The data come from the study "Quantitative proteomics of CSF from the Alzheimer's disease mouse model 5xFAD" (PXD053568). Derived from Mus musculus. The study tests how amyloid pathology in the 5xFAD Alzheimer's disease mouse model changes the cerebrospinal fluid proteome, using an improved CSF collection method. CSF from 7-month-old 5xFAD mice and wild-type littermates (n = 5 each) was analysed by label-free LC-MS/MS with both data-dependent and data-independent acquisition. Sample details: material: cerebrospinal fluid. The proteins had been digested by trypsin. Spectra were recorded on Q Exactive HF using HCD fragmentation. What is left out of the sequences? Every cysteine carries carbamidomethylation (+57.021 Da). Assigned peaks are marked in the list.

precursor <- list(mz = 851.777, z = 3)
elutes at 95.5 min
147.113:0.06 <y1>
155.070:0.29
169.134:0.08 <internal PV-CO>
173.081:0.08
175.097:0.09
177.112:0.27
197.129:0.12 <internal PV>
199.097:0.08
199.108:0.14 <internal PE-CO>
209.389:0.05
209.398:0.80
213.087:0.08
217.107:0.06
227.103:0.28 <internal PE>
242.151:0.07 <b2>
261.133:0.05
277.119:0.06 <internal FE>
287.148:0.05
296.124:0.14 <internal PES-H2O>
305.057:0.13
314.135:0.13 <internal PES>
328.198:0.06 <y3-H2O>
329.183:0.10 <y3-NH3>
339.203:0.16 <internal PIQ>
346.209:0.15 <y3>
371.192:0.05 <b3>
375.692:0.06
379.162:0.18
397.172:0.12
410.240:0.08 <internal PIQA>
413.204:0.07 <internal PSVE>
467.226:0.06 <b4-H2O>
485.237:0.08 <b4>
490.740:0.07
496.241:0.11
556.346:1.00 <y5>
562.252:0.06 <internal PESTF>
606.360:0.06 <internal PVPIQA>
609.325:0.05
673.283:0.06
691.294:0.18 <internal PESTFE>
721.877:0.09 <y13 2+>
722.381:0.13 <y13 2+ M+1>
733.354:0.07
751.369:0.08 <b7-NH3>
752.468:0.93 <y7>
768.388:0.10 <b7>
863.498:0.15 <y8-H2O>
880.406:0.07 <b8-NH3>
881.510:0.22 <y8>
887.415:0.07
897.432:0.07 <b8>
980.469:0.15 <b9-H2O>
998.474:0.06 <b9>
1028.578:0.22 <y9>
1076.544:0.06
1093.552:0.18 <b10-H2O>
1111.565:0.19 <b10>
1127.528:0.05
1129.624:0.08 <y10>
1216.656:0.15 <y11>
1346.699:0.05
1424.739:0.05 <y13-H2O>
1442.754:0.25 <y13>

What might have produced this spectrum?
{"QLENPSVETLPESTFEPVPIQAK": "confident"}

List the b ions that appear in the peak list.
b2, b3, b4, b7, b8, b9 and b10.